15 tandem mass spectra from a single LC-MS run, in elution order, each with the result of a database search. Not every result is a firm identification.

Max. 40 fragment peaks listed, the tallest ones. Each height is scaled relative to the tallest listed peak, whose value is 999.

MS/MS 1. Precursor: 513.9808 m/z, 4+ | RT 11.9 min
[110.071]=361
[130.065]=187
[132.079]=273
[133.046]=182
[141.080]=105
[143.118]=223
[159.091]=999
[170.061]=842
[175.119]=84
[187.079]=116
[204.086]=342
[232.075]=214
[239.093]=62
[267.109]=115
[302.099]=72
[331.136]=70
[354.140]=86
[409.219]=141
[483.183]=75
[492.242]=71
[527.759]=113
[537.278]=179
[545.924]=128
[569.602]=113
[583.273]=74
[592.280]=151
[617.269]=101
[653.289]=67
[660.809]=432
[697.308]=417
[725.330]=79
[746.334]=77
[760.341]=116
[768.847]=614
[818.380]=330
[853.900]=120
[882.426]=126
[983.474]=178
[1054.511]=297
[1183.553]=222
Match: WC[Carbamidomethyl]AVSEHEATK[Carbamidomethyl]C[Carbamidomethyl]QSFR (confidence 90%)
Calculated mass: 2051.8942 Da
Mass error: -0.0 ppm
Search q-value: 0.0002
Taxon: Homo sapiens
Annotated peaks: 110.07 H immonium | 159.09 W immonium | 175.12 y1+ | 232.08 int C[Carbamidomethyl]A | 267.11 int EH | 354.14 int SEH | 409.22 y3+ | 483.18 int SEHE | 492.24 y7++ | 527.76 y8++ | 537.28 y4+ | 545.92 y13+++ | 569.60 y14+++ | 583.27 y9-H2O++ | 592.28 y9++ | 660.81 y10++ | 697.31 y5+ | 725.33 y11++ | 760.34 y12-NH3++ | 768.85 y12++ | 818.38 y13++ | 853.90 y14++ | 882.43 y6+ | 983.47 y7+ | 1054.51 y8+ | 1183.55 y9+

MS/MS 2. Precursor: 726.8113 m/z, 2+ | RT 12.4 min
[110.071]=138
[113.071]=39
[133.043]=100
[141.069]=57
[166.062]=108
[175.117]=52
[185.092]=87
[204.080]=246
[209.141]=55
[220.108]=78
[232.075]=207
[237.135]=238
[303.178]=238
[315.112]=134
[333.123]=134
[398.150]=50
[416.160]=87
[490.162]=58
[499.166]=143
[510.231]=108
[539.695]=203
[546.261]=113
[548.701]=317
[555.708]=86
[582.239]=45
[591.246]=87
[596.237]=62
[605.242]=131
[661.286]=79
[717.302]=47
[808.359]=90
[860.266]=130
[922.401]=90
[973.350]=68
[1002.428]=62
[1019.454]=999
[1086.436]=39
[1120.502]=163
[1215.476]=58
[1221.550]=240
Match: C[Carbamidomethyl]ATTPNFDQDQR (confidence 99%)
Calculated mass: 1451.6099 Da
Mass error: -1.3 ppm
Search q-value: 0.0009
Taxon: Homo sapiens
Annotated peaks: 133.04 a1+ | 175.12 y1+ | 204.08 a2+ | 232.08 b2+ | 303.18 y2+ | 315.11 b3-H2O+ | 333.12 b3+ | 416.16 b4-H2O+ | 510.23 y8++ | 546.26 y4+ | 661.29 y5+ | 808.36 y6+ | 922.40 y7+ | 1002.43 y8-NH3+ | 1019.45 y8+ | 1120.50 y9+ | 1221.55 y10+

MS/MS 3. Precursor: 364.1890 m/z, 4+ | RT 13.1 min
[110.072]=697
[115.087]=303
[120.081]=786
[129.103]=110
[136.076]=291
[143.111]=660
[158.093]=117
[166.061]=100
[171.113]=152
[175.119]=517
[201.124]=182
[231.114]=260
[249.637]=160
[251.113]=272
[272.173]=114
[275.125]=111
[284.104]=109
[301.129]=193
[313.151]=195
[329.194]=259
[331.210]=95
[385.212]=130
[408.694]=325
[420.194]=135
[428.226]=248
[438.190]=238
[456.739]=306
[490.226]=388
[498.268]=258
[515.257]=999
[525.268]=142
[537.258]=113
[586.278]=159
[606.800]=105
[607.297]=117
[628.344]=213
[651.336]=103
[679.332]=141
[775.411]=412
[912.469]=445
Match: AAVYHHFISD[Dehydrated]GVR (confidence 80%); AAVYHHFIS[Dehydrated]DGVR (confidence 5%)
Same sequence; the site is what is uncertain.
Taxon: Homo sapiens
Annotated peaks, taking the likeliest candidate: 110.07 H immonium | 115.09 a2+ | 120.08 F immonium | 136.08 Y immonium | 158.09 y1-NH3+ | 171.11 int AV | 175.12 y1+ | 201.12 int IS | 275.13 int HH | 301.13 int YH | 331.21 y3+ | 428.23 y4+ | 438.19 int YHH | 456.74 y8++ | 515.26 y5+ | 525.27 y9++ | 537.26 int VYHH | 606.80 y10++ | 607.30 y10++ 13C | 628.34 y6+ | 651.34 a6+ | 679.33 b6+ | 775.41 y7+ | 912.47 y8+

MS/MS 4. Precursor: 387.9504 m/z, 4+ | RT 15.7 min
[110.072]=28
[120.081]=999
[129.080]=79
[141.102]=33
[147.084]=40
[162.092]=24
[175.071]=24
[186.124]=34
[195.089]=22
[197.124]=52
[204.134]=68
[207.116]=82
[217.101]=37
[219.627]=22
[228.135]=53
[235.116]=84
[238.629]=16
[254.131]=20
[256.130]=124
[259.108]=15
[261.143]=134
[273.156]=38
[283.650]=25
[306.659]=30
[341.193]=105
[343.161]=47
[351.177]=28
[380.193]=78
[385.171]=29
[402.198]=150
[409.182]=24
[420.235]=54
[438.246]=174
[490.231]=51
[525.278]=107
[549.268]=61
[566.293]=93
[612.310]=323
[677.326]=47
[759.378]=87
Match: [Carbamidomethyl]-SKEFQLFSSPHGK (confidence 40%); SK[Carbamidomethyl]EFQLFSSPHGK (confidence 30%)
Same sequence; the site is what is uncertain.
Annotated peaks, taking the likeliest candidate: 110.07 H immonium | 120.08 F immonium | 175.07 int SS | 186.12 y2-H2O+ | 195.09 int HG | 204.13 y2+ | 219.63 y4++ | 256.13 b2-NH3+ | 273.16 b2+ | 306.66 y6++ | 341.19 y3+ | 380.19 y7++ | 385.17 b3-NH3+ | 402.20 b3+ | 409.18 int SSPH | 420.24 y4-H2O+ | 438.25 y4+ | 525.28 y5+ | 549.27 b4+ | 612.31 y6+ | 677.33 b5+ | 759.38 y7+

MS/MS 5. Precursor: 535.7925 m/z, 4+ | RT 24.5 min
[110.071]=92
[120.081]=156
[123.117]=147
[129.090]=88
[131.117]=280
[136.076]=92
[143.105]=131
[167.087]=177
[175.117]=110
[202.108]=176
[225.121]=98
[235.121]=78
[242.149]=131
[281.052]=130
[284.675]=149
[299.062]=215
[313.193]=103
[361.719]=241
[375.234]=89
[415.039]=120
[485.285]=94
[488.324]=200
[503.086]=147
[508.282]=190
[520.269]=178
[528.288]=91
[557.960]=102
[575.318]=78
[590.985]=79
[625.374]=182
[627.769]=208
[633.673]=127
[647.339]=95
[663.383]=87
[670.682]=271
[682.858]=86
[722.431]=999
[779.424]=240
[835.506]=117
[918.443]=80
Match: LQQVLH[Carbamidomethyl]AGSGPC[Carbamidomethyl]LPHLLSR (confidence 85%)
Calculated mass: 2139.1371 Da
Mass error: +1.8 ppm
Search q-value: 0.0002
Taxon: Homo sapiens
Annotated peaks: 110.07 H immonium | 175.12 y1+ | 225.12 b2-NH3+ | 235.12 int PH | 242.15 b2+ | 313.19 y5++ | 361.72 y6++ | 375.23 y3+ | 488.32 y4+ | 520.27 y14+++ | 557.96 y15+++ | 575.32 y10++ | 590.99 y16+++ | 625.37 y5+ | 633.67 y17+++ | 647.34 y12++ | 682.86 y13++ | 722.43 y6+ | 835.51 y7+

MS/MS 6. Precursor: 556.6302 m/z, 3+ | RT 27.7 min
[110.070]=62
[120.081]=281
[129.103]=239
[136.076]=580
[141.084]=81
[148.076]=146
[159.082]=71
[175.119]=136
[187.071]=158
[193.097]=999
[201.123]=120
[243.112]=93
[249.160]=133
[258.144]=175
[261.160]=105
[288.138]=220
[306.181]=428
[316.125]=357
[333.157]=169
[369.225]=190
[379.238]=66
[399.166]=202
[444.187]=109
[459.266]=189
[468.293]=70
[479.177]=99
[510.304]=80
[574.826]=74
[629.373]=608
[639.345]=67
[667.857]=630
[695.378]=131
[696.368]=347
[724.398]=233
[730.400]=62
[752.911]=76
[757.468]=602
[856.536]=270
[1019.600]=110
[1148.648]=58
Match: [Carbamidomethyl]-YLGEEYVKAVGNLR (confidence 65%); YLGE[Carbamidomethyl]EYVKAVGNLR (confidence 5%)
Same sequence; the site is what is uncertain.
Annotated peaks, taking the likeliest candidate: 136.08 Y immonium | 175.12 y1+ | 187.07 int GE | 193.10 a1+ | 306.18 a2+ | 379.24 y7++ | 459.27 y4+ | 479.18 int GEEY | 510.30 y9++ | 574.83 y10++ | 629.37 y6+ | 639.35 y11++ | 667.86 y12++ | 724.40 y13++ | 757.47 y7+ | 856.54 y8+ | 1019.60 y9+ | 1148.65 y10+

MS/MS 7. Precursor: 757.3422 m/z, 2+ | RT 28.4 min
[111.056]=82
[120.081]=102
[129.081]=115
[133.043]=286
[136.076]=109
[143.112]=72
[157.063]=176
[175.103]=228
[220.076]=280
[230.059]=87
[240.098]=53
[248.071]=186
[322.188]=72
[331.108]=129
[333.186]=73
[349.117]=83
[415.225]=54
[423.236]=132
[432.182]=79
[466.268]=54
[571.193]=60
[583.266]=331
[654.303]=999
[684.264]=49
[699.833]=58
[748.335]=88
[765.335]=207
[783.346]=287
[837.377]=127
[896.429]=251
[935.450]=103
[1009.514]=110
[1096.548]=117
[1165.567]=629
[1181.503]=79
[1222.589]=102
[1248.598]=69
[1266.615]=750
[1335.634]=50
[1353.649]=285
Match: C[Carbamidomethyl]STS[Dehydrated]SLLEAC[Carbamidomethyl]TFR (confidence 85%)
Calculated mass: 1512.6701 Da
Mass error: -0.2 ppm
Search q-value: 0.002
Taxon: Homo sapiens
Annotated peaks: 120.08 F immonium | 133.04 a1+ | 157.06 int S[Dehydrated]S | 220.08 a2+ | 230.06 b2-H2O+ | 248.07 b2+ | 322.19 y2+ | 331.11 b3-H2O+ | 349.12 b3+ | 423.24 y3+ | 583.27 y4+ | 654.30 y5+ | 748.34 prec-H2O++ | 765.34 y6-H2O+ | 783.35 y6+ | 896.43 y7+ | 1009.51 y8+ | 1096.55 y9+ | 1165.57 y10+ | 1248.60 y11-H2O+ | 1266.62 y11+ | 1335.63 y12-H2O+ | 1353.65 y12+

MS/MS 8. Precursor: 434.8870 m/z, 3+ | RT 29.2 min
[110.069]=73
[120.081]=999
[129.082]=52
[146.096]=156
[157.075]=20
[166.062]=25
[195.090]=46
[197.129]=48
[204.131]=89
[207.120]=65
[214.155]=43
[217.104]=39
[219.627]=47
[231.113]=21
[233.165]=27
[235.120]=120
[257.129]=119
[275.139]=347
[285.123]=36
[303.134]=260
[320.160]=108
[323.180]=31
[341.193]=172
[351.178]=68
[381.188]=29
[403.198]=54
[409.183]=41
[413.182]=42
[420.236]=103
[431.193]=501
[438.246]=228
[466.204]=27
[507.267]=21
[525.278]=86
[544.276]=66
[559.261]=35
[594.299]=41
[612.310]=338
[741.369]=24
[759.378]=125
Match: [Delta:H(2)C(2)]-EFQLFSSPHGK (confidence 90%)
Calculated mass: 1301.6404 Da
Mass error: -1.0 ppm
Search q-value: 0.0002
Taxon: Homo sapiens
Annotated peaks: 110.07 H immonium | 120.08 F immonium | 204.13 y2+ | 219.63 y4++ | 235.12 int PH | 275.14 a2+ | 285.12 b2-H2O+ | 303.13 b2+ | 323.18 y3-H2O+ | 341.19 y3+ | 403.20 a3+ | 409.18 int SSPH | 413.18 b3-H2O+ | 420.24 y4-H2O+ | 431.19 b3+ | 438.25 y4+ | 507.27 y5-H2O+ | 525.28 y5+ | 544.28 b4+ | 594.30 y6-H2O+ | 612.31 y6+ | 741.37 y7-H2O+ | 759.38 y7+

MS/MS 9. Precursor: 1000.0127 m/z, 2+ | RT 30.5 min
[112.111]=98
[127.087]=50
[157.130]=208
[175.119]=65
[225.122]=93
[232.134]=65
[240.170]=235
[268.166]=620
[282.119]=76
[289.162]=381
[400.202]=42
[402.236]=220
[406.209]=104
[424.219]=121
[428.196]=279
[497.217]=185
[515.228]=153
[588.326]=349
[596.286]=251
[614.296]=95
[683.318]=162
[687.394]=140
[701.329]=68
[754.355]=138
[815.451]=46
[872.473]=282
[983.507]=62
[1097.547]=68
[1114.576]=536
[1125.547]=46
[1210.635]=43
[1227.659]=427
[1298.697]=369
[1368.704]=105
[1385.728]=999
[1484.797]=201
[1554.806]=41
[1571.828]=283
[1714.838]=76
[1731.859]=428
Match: [Delta:H(2)C(2)]-IQC[Carbamidomethyl]SVSALNQGQVWIGGR (confidence 75%)
Annotated peaks: 112.11 a1+ | 175.12 y1+ | 240.17 a2+ | 268.17 b2+ | 289.16 y3+ | 400.20 a3+ | 428.20 b3+ | 497.22 b4-H2O+ | 515.23 b4+ | 588.33 y5+ | 596.29 b5-H2O+ | 614.30 b5+ | 683.32 b6-H2O+ | 687.39 y6+ | 701.33 b6+ | 754.36 b7-H2O+ | 815.45 y7+ | 872.47 y8+ | 983.51 y9-NH3+ | 1097.55 y10-NH3+ | 1114.58 y10+ | 1210.64 y11-NH3+ | 1227.66 y11+ | 1298.70 y12+ | 1368.70 y13-NH3+ | 1385.73 y13+ | 1484.80 y14+ | 1554.81 y15-NH3+ | 1571.83 y15+ | 1714.84 y16-NH3+ | 1731.86 y16+

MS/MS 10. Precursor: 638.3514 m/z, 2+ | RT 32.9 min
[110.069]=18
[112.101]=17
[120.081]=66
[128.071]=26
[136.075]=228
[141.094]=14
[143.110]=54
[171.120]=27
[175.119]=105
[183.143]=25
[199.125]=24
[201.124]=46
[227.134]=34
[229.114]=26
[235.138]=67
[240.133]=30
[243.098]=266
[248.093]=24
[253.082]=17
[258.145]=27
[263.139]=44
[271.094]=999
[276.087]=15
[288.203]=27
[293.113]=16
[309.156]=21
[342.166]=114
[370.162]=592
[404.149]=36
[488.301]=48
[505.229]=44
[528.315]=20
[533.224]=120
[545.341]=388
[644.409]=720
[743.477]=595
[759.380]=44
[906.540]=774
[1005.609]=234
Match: [Delta:H(2)C(2)]-EDVYVVGTVLR (confidence 90%)
Calculated mass: 1274.6871 Da
Mass error: +0.9 ppm
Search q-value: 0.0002
Taxon: Homo sapiens
Annotated peaks: 128.07 a1+ | 136.08 Y immonium | 175.12 y1+ | 201.12 int TV | 240.13 int VGT-H2O | 243.10 a2+ | 253.08 b2-H2O+ | 258.15 int VGT | 263.14 int VY | 271.09 b2+ | 288.20 y2+ | 342.17 a3+ | 370.16 b3+ | 505.23 a4+ | 528.32 y5-NH3+ | 533.22 b4+ | 545.34 y5+ | 644.41 y6+ | 743.48 y7+ | 906.54 y8+ | 1005.61 y9+

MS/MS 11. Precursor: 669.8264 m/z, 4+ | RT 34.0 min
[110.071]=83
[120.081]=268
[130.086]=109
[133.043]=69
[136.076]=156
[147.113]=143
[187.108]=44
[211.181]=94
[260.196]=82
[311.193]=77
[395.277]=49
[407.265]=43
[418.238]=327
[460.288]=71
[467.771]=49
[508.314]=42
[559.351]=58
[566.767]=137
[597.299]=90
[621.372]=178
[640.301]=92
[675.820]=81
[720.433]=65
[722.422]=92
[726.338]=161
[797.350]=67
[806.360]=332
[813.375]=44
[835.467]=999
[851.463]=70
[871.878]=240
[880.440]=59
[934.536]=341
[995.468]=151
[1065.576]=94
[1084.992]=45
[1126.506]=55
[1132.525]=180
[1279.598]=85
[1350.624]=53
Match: [Delta:H(2)C(2)]-LVRPEVDVMC[Carbamidomethyl]TAFHDNEETFLK (confidence 85%)
Calculated mass: 2675.2724 Da
Mass error: +1.5 ppm
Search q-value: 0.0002
Taxon: Homo sapiens
Annotated peaks: 110.07 H immonium | 120.08 F immonium | 130.09 y1-NH3+ | 133.04 C(cam) immonium | 147.11 y1+ | 211.18 a2+ | 260.20 y2+ | 311.19 b5++ | 395.28 b3+ | 407.27 y3+ | 418.24 b7++ | 467.77 b8++ | 508.31 y4+ | 566.77 y9++ | 621.37 b5+ | 640.30 y10++ | 675.82 y11++ | 726.34 y12++ | 797.35 y13-H2O++ | 806.36 y13++ | 813.38 y20+++ | 835.47 b7+ | 871.88 y14++ | 880.44 y7+ | 934.54 b8+ | 995.47 y8+ | 1065.58 b9+ | 1084.99 b18++ | 1126.51 b19-H2O++ | 1132.53 y9+ | 1279.60 y10+ | 1350.62 y11+

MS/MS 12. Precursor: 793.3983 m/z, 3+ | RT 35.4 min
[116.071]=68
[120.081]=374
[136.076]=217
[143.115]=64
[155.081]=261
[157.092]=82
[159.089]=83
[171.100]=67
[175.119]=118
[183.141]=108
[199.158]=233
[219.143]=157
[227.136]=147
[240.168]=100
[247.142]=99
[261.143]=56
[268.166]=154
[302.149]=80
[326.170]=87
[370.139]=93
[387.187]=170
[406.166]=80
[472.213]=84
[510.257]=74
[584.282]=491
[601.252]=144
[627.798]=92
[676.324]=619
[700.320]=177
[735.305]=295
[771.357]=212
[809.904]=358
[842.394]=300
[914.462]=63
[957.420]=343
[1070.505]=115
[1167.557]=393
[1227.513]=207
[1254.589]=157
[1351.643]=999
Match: LLQDE[Methyl]FPGIPSPLDAAVEC[Carbamidomethyl]HR (confidence 55%); LLQD[Methyl]EFPGIPSPLDAAVEC[Carbamidomethyl]HR (confidence 30%)
Same sequence; the site is what is uncertain.
Taxon: Homo sapiens
Annotated peaks, taking the likeliest candidate: 120.08 F immonium | 155.08 int PG | 175.12 y1+ | 268.17 int PGI | 302.15 int FPG | 326.17 int PLD | 472.21 y3+ | 510.26 int PSPLD | 584.28 y10++ | 601.25 y4+ | 627.80 y11++ | 676.32 y12++ | 700.32 y5+ | 771.36 y6+ | 809.90 y15++ | 842.39 y7+ | 914.46 b8+ | 957.42 y8+ | 1070.51 y9+ | 1167.56 y10+ | 1254.59 y11+ | 1351.64 y12+

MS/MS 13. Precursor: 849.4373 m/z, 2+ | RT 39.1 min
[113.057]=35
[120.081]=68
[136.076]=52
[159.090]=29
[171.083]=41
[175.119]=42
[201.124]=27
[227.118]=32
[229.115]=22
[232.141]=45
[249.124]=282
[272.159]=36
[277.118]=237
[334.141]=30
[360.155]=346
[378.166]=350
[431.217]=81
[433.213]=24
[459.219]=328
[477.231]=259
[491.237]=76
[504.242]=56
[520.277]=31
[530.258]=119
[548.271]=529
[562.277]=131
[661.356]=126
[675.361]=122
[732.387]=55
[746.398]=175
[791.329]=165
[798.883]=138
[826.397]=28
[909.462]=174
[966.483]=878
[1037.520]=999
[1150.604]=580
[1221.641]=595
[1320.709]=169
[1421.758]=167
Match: [Delta:H(2)C(2)]-SYTVAIAGYALAQMGR (confidence 80%)
Annotated peaks: 136.08 Y immonium | 175.12 y1+ | 201.12 int TV | 232.14 y2+ | 249.12 a2+ | 272.16 int TVA | 277.12 b2+ | 360.16 b3-H2O+ | 378.17 b3+ | 477.23 b4+ | 491.24 y4+ | 520.28 a5+ | 530.26 b5-H2O+ | 548.27 b5+ | 562.28 y5+ | 661.36 b6+ | 675.36 y6+ | 732.39 b7+ | 746.40 y7+ | 909.46 y8+ | 966.48 y9+ | 1037.52 y10+ | 1150.60 y11+ | 1221.64 y12+ | 1320.71 y13+ | 1421.76 y14+

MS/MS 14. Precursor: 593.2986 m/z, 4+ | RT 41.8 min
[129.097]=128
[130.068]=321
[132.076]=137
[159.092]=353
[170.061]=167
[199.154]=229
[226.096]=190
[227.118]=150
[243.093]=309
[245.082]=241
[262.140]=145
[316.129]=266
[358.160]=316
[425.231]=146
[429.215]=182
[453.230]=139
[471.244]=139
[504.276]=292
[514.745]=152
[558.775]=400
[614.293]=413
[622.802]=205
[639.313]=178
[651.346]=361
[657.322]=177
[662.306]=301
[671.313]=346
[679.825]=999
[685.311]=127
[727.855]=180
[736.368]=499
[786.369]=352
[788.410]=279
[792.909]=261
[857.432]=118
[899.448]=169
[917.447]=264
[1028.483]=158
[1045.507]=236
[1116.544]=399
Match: EDLIWELLNQAQEHFGK[Carbamidomethyl]DK (confidence 70%)
Annotated peaks: 159.09 W immonium | 262.14 y2+ | 316.13 int WE | 358.16 b3+ | 429.22 int IWE | 453.23 b4-H2O+ | 471.24 b4+ | 504.28 y4+ | 514.75 y8-NH3++ | 558.78 y9++ | 614.29 y10-NH3++ | 622.80 y10++ | 639.31 b5-H2O+ | 651.35 y5+ | 657.32 b5+ | 671.31 y11-NH3++ | 679.83 y11++ | 727.86 y12-NH3++ | 736.37 y12++ | 786.37 b6+ | 788.41 y6+ | 792.91 y13++ | 857.43 y14++ | 899.45 b7+ | 917.45 y7+ | 1028.48 y8-NH3+ | 1045.51 y8+ | 1116.54 y9+

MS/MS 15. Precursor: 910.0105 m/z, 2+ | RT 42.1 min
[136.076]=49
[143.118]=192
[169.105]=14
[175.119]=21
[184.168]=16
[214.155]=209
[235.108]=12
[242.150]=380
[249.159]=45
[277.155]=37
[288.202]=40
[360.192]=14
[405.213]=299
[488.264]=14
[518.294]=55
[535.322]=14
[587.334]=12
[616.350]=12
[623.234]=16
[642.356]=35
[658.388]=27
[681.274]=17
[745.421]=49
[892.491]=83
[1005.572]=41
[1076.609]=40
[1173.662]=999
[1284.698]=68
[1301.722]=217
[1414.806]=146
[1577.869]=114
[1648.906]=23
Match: [Carbamidomethyl]-LAYLQPALFSGLAELR (confidence 85%)
Calculated mass: 1818.0040 Da
Mass error: +1.4 ppm
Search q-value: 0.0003
Taxon: Homo sapiens
Annotated peaks: 136.08 Y immonium | 143.12 a1+ | 175.12 y1+ | 214.16 a2+ | 235.11 int AY | 242.15 b2+ | 249.16 int YL-CO | 277.16 int YL | 288.20 y2+ | 405.21 b3+ | 518.29 b4+ | 587.33 y11++ | 642.36 y12-H2O++ | 658.39 y6+ | 745.42 y7+ | 892.49 y8+ | 1005.57 y9+ | 1076.61 y10+ | 1173.66 y11+ | 1284.70 y12-NH3+ | 1301.72 y12+ | 1414.81 y13+ | 1577.87 y14+ | 1648.91 y15+

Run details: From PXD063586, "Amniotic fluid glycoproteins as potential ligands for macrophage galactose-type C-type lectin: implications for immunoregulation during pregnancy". Material from Homo sapiens was analysed. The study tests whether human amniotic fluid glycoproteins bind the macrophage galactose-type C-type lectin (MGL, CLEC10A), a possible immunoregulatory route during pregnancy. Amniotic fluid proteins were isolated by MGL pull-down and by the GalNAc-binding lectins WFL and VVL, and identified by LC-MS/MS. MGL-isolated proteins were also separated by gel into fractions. Sample conditions: material: amniotic fluid. Protease for the digest: trypsin. Acquisition was done on Orbitrap Exploris 480.